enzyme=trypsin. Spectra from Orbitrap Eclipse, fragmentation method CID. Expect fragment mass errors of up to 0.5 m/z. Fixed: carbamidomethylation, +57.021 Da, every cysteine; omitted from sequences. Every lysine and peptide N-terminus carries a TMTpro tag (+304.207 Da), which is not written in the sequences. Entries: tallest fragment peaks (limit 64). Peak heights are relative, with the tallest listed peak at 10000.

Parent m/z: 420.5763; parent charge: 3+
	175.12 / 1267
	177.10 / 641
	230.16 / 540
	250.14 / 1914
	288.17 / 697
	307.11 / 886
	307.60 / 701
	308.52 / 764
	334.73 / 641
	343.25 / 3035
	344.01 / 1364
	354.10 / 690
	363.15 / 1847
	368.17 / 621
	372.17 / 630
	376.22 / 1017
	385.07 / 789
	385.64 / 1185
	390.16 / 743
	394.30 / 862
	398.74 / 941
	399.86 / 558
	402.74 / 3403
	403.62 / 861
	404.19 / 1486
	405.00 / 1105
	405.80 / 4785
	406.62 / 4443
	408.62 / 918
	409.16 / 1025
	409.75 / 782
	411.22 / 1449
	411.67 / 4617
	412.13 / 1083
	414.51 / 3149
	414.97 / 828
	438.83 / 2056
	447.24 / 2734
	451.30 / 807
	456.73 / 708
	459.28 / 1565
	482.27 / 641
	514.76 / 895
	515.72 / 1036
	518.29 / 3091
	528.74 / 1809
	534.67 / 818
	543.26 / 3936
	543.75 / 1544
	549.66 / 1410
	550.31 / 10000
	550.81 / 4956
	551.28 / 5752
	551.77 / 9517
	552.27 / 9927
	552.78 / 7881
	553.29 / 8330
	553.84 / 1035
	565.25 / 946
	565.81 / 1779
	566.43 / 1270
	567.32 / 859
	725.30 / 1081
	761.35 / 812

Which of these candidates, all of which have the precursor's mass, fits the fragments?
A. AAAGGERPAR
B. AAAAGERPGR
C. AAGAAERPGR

A = AAAGGERPAR.

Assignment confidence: confident
What each peak is: b_9^2 = 543.26 | p-18^3 = 414.51 | b_3 = 518.29 | y_3 or y_6^2 = 343.25 | b_2 = 447.24 | y_4^2 = 250.14 | b_7^2 = 459.28 | y_1 = 175.12 | b_1 = 376.22 | b_6 = 761.35 | y_4-17 = 482.27